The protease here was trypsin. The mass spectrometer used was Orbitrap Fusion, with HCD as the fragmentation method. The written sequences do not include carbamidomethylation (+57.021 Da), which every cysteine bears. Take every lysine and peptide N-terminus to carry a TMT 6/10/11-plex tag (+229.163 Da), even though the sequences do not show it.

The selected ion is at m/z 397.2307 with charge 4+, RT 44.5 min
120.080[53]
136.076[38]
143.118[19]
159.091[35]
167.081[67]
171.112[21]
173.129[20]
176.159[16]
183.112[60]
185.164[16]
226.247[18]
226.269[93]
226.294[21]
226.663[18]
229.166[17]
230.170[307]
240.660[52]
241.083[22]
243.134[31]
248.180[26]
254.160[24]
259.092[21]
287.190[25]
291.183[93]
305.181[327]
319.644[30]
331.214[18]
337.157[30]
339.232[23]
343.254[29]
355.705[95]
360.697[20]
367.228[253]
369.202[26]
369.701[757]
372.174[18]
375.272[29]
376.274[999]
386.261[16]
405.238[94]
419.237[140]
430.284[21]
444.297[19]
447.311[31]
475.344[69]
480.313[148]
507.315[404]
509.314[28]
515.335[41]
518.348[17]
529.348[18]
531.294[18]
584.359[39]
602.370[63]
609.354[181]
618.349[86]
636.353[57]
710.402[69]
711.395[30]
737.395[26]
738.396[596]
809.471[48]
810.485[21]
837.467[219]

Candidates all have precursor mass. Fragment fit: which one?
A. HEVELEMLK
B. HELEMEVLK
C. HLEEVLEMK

It is C, HLEEVLEMK.

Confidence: firm
Peak annotations: {"376.274": "y1", "369.701": "b4(2+)", "738.396": "b4", "507.315": "y2", "305.181": "b3(2+)", "230.170": "cleaved tag", "367.228": "b1", "837.467": "b5", "609.354": "b3", "480.313": "b2", "419.237": "b5(2+)", "618.349": "y3-H2O", "710.402": "a4", "636.353": "y3", "240.660": "b2(2+)", "809.471": "a5", "243.134": "int LE", "254.160": "y2(2+)", "339.232": "a1", "241.083": "int EE-H2O", "259.092": "int EE", "360.697": "b4-H2O(2+)", "531.294": "b7-H2O(2+)", "372.174": "int LEE"}